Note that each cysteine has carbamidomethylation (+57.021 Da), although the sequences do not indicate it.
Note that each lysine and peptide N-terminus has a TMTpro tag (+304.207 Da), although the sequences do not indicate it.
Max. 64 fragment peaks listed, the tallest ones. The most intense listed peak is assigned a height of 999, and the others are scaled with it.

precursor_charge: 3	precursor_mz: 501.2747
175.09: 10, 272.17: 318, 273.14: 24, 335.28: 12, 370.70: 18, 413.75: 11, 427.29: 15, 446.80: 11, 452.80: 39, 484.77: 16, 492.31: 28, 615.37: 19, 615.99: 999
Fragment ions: 272.17 y2, 615.99 b9^2
Peptide: GAVHAIDFDPR
Match confidence: 99%
Modified residues: only the fixed ones | Elemental formula: C61[13C]7H105N17[15N]2O19 | Precursor mass error: +0.9 ppm | Matched intensity: 87% | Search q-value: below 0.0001 | Organism: Streptomyces formicae | Residues the ladder does not order: G1-D9, P10-R11

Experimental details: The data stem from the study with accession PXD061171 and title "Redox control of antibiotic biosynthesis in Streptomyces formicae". The sample was sourced from Streptomyces formicae. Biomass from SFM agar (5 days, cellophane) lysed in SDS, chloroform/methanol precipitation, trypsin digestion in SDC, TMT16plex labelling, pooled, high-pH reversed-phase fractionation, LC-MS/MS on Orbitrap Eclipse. Protease: trypsin. For these measurements the instrument was Orbitrap Eclipse and fragmentation was done by CID. Fragment tolerance: 0.5 m/z.